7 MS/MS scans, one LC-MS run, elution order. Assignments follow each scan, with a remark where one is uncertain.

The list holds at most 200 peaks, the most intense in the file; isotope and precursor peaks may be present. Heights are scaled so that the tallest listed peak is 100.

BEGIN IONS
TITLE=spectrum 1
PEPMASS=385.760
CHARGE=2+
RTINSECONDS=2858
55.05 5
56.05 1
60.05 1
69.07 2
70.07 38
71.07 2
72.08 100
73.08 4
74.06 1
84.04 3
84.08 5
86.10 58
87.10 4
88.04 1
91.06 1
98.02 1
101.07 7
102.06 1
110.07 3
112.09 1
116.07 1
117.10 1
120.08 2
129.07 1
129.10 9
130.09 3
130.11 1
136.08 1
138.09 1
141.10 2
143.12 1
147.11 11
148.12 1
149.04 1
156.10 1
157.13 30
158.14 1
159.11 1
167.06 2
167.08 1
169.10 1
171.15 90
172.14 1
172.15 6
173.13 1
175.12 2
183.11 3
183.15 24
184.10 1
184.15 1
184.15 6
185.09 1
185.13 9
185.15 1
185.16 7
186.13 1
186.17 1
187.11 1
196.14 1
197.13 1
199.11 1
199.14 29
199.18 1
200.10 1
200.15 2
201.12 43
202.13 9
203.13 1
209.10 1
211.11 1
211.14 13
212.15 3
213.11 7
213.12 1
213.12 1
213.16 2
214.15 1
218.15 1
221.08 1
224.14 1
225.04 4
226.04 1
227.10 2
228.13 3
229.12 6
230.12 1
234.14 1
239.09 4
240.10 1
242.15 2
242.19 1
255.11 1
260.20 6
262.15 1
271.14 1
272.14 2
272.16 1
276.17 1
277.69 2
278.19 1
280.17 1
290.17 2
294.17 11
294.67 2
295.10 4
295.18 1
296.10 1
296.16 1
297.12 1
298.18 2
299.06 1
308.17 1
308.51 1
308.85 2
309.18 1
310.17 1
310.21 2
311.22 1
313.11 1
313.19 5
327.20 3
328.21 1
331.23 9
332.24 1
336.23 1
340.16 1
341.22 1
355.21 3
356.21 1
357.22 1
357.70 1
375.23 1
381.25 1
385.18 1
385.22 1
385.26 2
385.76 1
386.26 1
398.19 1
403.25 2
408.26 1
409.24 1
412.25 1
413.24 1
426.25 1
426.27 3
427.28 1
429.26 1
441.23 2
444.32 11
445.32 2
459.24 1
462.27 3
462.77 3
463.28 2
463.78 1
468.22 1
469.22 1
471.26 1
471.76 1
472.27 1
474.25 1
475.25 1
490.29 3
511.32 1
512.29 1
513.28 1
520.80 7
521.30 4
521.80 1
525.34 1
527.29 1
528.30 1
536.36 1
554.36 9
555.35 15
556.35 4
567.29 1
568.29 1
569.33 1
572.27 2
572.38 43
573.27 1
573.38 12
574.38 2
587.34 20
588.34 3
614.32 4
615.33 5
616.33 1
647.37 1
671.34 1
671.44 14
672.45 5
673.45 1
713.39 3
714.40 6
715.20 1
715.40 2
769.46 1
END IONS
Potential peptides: {"VVQIALK": "99%"}
Mods: none
Matched intensity: 58%
Peaks accounted for: immonium V (72.08); immonium V M+1 (73.08); immonium Q-NH3 (84.04); immonium K-NH3 (84.08); immonium L/I (86.10); immonium L/I M+1 (87.10); immonium Q (101.07); y1-H2O (129.10); y1-NH3 (130.09); y1-H2O M+1 (130.11); y1 (147.11); y1 M+1 (148.12); internal IA-CO (157.13); internal IA-CO M+1 (158.14); a2 (171.15); a2 M+1 (172.15); internal IA (185.13); internal IA M+1 (186.13); b2 (199.14); b2 M+1 (200.15); internal QI-CO (214.15); internal VQ (228.13); internal QI (242.15); y2-H2O (242.19); y2 (260.20); b3-NH3 (310.17); internal QIA (313.19); b3 (327.20); b3 M+1 (328.21); y3 (331.23); y3 M+1 (332.24); y6^2+ (336.23); internal VQI (341.22); parent^2+ (385.76); parent^2+ M+1 (386.26); internal VQIA (412.25); internal QIAL (426.27); internal QIAL M+1 (427.28); y4 (444.32); y4 M+1 (445.32); b5 (511.32); y5-NH3 (555.35); y5-NH3 M+1 (556.35); y5 (572.38); y5 M+1 (573.38); y5 M+2 (574.38); y6 (671.44); y6 M+1 (672.45); y6 M+2 (673.45)
Likely co-fragmented peptide: DLPIVSTAHAK [z=3] - y2 (218.15); b2 (229.12); y3 (355.21); y4 (426.25); y5 (527.29); y6 (614.32); y7 (713.39)

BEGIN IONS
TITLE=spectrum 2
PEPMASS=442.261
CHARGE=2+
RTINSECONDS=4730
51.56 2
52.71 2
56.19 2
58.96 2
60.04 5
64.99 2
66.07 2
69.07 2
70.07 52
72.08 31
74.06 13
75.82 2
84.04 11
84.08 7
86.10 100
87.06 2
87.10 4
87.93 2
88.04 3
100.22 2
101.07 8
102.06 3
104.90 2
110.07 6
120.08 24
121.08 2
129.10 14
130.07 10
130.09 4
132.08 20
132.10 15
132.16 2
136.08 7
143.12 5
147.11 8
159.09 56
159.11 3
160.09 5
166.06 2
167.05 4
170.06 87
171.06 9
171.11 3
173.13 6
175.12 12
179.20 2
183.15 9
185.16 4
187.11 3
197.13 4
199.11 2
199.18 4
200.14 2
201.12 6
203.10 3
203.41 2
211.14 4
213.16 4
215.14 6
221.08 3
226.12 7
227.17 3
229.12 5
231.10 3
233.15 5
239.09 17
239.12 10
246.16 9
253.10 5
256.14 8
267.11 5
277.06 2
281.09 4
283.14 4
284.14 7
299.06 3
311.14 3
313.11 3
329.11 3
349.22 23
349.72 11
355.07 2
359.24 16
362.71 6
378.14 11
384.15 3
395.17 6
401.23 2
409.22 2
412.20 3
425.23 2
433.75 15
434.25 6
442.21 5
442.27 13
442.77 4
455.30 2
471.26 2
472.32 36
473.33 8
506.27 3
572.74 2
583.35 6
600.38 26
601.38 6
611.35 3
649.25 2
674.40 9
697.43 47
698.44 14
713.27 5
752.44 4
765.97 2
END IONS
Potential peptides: {"WPQLLAR": "99%"}
Mods: none
Matched intensity: 49%
Peaks accounted for: immonium P (70.07); immonium Q-NH3 (84.04); immonium L/I (86.10); immonium L/I M+1 (87.10); immonium Q (101.07); immonium W (159.09); immonium W M+1 (160.09); y1 (175.12); internal LL-CO (199.18); internal PQ (226.12); internal LL (227.17); y2 (246.16); a2 (256.14); b2 (284.14); y6^2+ (349.22); y6^2+ M+1 (349.72); y3 (359.24); b3-NH3 (395.17); b3 (412.20); parent-NH3^2+ (433.75); parent-NH3^2+ M+1 (434.25); y4-NH3 (455.30); y4 (472.32); y4 M+1 (473.33); y5-NH3 (583.35); y5 (600.38); y5 M+1 (601.38); y6 (697.43); y6 M+1 (698.44)

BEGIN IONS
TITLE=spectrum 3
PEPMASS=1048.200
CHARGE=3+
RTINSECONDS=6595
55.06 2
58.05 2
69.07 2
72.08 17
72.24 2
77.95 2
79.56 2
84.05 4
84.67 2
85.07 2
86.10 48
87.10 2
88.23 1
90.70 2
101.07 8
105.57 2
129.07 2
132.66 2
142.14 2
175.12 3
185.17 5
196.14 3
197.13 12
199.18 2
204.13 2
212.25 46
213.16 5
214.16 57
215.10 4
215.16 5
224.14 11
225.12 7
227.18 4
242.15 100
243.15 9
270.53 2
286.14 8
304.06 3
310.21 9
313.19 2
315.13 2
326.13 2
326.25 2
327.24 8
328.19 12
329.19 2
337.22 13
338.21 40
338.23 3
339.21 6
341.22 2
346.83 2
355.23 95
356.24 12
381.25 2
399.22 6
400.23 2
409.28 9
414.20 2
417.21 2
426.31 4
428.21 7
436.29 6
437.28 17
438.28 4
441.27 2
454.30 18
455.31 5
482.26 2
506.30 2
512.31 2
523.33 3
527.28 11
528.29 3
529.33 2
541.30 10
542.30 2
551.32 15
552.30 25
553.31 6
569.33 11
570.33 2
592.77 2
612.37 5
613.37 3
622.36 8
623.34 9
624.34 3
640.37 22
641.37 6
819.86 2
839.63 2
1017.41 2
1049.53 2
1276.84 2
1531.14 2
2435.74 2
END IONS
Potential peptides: {"QLIVDAPGVDDAQWEGTYDRPTGGILTVR": "60%"}
Peaks accounted for: immonium V (72.08); immonium E-H2O (84.05); immonium L/I (86.10); immonium L/I M+1 (87.10); a1 (101.07); y1 (175.12); internal IV-CO (185.17); internal LI-CO (199.18); internal IV (213.16); a2 (214.16); internal VD (215.10); a2 M+1 (215.16); b2-H2O (224.14); b2-NH3 (225.12); internal LI (227.18); b2 (242.15); b2 M+1 (243.15); internal VDA (286.14); internal DAQ (315.13); internal LIV (326.25); a3 (327.24); internal IVD (328.19); internal IVD M+1 (329.19); b3-H2O (337.22); b3-NH3 (338.21); b3-H2O M+1 (338.23); b3-NH3 M+1 (339.21); internal GGIL (341.22); b3 (355.23); b3 M+1 (356.24); internal IVDA (399.22); internal IVDA M+1 (400.23); a4 (426.31); b4-H2O (436.29); b4-NH3 (437.28); b4-NH3 M+1 (438.28); internal LIVD (441.27); b4 (454.30); b4 M+1 (455.31); b5-H2O (551.32); b5-NH3 (552.30); b5-NH3 M+1 (553.31); b5 (569.33); b5 M+1 (570.33); a6 (612.37); a6 M+1 (613.37); b6-H2O (622.36); b6-NH3 (623.34); b6-NH3 M+1 (624.34); b6 (640.37); b6 M+1 (641.37)

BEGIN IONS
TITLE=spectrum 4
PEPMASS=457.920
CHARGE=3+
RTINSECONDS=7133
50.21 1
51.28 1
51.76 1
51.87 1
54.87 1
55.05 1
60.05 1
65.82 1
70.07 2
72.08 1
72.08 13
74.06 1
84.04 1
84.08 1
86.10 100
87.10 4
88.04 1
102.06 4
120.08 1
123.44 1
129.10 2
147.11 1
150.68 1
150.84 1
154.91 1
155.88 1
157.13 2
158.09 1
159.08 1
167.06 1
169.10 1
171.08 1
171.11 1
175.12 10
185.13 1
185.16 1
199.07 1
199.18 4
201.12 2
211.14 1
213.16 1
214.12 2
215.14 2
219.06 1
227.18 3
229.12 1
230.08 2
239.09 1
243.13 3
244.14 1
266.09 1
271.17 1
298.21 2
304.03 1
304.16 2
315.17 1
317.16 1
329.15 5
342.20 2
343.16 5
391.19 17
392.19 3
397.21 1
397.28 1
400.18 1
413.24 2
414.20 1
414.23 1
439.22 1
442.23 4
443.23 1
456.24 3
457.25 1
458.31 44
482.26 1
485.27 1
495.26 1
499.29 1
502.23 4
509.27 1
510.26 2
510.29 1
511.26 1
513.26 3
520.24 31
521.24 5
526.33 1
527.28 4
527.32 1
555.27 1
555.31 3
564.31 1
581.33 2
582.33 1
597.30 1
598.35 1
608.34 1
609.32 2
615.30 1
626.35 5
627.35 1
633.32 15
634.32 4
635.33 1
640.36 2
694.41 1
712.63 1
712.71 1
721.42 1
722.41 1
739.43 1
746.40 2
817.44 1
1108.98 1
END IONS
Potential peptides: {"VNDILALLESER": "99%"}
Mods: none
Matched intensity: 74%
Peaks accounted for: immonium S (60.05); immonium V (72.08); immonium E-H2O (84.04); immonium L/I (86.10); immonium L/I M+1 (87.10); immonium D (88.04); immonium E (102.06); internal LA-CO (157.13); y1-NH3 (158.09); y1 (175.12); internal LA (185.13); internal IL-CO (199.18); internal DI-CO (201.12); b2 (214.12); internal LE-CO (215.14); internal IL (227.18); internal DI (229.12); internal ND (230.08); internal LE (243.13); internal LE M+1 (244.14); internal ILA (298.21); y2 (304.16); y5^2+ (317.16); b3 (329.15); internal DIL (342.20); internal NDI (343.16); y3 (391.19); y3 M+1 (392.19); internal DILA (413.24); a4 (414.23); b4 (442.23); b4 M+1 (443.23); internal NDIL (456.24); internal NDIL M+1 (457.25); y4-H2O (502.23); y4 (520.24); y4 M+1 (521.24); a5 (527.32); b5 (555.31); a6 (598.35); b6-H2O (608.34); b6-NH3 (609.32); y5-H2O (615.30); b6 (626.35); b6 M+1 (627.35); y5 (633.32); y5 M+1 (634.32); y5 M+2 (635.33); b7-H2O (721.42); b7-NH3 (722.41); b7 (739.43); y6 (746.40); y7 (817.44)

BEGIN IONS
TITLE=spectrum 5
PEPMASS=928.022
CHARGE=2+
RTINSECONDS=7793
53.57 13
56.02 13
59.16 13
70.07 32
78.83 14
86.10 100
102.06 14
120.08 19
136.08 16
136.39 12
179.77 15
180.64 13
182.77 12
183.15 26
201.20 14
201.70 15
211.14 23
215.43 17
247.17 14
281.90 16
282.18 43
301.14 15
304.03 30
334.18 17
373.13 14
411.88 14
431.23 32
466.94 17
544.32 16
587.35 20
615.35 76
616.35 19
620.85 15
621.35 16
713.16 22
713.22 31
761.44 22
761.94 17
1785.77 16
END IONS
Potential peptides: {"YGLPIAPPLQDIISTTR": "90%"}
Mods: none
Matched intensity: 51%
Peaks accounted for: immonium P (70.07); immonium L/I (86.10); immonium Y (136.08); internal PIA (282.18); b3 (334.18); b4 (431.23); b5 (544.32); a6 (587.35); b6 (615.35); b6 M+1 (616.35); y11^2+ (620.85); y11^2+ M+1 (621.35); y14^2+ (761.44); y14^2+ M+1 (761.94)

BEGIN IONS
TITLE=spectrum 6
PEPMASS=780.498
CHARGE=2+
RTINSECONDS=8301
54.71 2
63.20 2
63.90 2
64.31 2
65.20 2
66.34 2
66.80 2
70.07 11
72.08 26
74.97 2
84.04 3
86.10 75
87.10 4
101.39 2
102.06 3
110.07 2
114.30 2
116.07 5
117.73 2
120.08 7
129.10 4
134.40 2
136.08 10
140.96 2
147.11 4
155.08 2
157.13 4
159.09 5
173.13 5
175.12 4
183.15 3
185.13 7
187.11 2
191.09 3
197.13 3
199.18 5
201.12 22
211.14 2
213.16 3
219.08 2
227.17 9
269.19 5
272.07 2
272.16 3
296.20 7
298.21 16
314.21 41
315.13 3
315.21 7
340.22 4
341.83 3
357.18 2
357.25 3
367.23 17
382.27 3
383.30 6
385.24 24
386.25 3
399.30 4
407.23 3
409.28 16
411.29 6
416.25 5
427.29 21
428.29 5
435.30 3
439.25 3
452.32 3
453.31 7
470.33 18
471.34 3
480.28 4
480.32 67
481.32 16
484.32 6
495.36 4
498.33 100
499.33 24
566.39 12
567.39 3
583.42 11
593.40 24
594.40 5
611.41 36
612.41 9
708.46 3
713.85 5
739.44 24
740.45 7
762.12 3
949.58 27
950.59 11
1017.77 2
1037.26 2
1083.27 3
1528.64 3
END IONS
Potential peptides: {"SLLLALPLPGTPLVR": "99%"}
Mods: none
Matched intensity: 75%
Peaks accounted for: immonium P (70.07); immonium V (72.08); immonium L/I (86.10); immonium L/I M+1 (87.10); internal PG (155.08); internal LA-CO (157.13); a2 (173.13); y1 (175.12); internal LP-CO (183.15); internal LA (185.13); internal LL-CO (199.18); b2 (201.12); internal LP (211.14); internal LV (213.16); internal LL (227.17); b3-H2O (296.20); internal LLA (298.21); b3 (314.21); a4 (399.30); b4-H2O (409.28); internal LLLA (411.29); b4 (427.29); b4 M+1 (428.29); a5 (470.33); a5 M+1 (471.34); b5-H2O (480.32); b5-H2O M+1 (481.32); y4 (484.32); b5 (498.33); b5 M+1 (499.33); a6 (583.42); b6-H2O (593.40); b6-H2O M+1 (594.40); b6 (611.41); b6 M+1 (612.41); b7 (708.46); y7 (739.44); y7 M+1 (740.45); y9 (949.58); y9 M+1 (950.59)

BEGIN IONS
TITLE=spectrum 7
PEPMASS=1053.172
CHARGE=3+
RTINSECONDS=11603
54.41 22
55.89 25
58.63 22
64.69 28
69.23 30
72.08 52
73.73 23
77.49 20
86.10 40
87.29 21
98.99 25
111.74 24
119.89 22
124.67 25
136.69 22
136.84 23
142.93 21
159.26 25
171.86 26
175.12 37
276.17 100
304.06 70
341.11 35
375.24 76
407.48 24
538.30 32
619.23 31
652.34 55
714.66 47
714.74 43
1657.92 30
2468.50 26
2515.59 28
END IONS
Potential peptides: {"EDNPYGFDVVAEATGVESLVNDAINYVTR": "60%"}
Peaks accounted for: immonium V (72.08); immonium L/I (86.10); y1 (175.12); y2 (276.17); b3-H2O (341.11); y3 (375.24); y4 (538.30); b5 (619.23); y5 (652.34)

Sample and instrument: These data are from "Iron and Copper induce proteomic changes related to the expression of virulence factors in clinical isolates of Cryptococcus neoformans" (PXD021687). Species sampled: Cryptococcus neoformans VNI. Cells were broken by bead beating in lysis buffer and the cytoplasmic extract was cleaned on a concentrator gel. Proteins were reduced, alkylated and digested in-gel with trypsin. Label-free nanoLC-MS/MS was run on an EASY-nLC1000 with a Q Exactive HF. Conditions of this sample: strain: clinical isolate 2807 (VNI); material: cytoplasmic protein extract of yeast cells; medium: minimal medium. Protease: trypsin. Measurements were performed with Q Exactive HF as the instrument.